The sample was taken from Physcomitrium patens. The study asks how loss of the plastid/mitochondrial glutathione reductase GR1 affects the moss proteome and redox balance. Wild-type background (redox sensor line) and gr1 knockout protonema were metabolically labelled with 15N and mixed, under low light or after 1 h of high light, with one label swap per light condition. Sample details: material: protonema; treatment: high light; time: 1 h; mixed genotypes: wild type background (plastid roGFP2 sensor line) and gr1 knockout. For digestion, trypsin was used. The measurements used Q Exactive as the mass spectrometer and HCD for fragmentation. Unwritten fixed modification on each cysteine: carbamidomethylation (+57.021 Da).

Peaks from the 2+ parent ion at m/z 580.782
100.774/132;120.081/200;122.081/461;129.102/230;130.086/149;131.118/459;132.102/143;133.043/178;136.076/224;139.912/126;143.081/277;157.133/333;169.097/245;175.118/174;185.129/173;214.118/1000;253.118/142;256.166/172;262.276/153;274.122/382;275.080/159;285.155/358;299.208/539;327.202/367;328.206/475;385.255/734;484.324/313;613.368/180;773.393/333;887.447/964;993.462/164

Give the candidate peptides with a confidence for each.
LCNCEVPLR
Certainty: secure

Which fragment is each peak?
- y1, 175.12
- y3, 385.26
- y4, 484.32
- y5, 613.37
- y6, 773.39
- y7, 887.45
- b2, 274.12
- imm C(cam), 133.04